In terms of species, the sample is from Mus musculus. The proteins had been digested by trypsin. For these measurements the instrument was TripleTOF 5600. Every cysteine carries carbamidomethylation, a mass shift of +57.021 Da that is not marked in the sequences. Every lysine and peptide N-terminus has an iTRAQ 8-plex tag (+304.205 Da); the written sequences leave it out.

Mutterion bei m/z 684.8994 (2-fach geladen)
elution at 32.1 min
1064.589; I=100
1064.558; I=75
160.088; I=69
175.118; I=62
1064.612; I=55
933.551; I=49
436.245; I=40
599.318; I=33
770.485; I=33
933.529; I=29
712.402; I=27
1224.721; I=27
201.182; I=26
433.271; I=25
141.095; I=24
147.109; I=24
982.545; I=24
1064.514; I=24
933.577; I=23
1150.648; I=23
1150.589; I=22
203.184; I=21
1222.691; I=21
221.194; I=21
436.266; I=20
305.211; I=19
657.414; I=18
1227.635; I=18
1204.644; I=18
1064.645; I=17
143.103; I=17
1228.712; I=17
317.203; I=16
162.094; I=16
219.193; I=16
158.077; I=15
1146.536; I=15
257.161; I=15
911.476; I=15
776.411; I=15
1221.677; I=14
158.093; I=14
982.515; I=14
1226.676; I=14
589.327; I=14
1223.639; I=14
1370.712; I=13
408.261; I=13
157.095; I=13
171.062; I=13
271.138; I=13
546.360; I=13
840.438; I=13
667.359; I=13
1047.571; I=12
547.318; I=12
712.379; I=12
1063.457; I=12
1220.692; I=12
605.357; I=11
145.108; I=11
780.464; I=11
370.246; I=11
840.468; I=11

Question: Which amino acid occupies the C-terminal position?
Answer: Arginine, symbol R.

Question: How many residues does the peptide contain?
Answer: The peptide has 9 residues.

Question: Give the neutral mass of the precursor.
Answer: That works out to 1367.784 Da: (m/z − 1.00728) × 2.

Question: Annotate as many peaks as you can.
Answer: 175.118 y1+, 657.414 y6+, 770.485 y7+, 933.551 y8+, 436.245 b1+, 599.318 b2+, 712.402 b3+, 840.468 b4+, 982.545 b6+, 158.093 y1-NH3+, 257.161 y2-NH3+, 370.246 y3-NH3+, 408.261 a1+, 305.211 whole tag

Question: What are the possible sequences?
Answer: {"MYLQAAIVR": 0.99}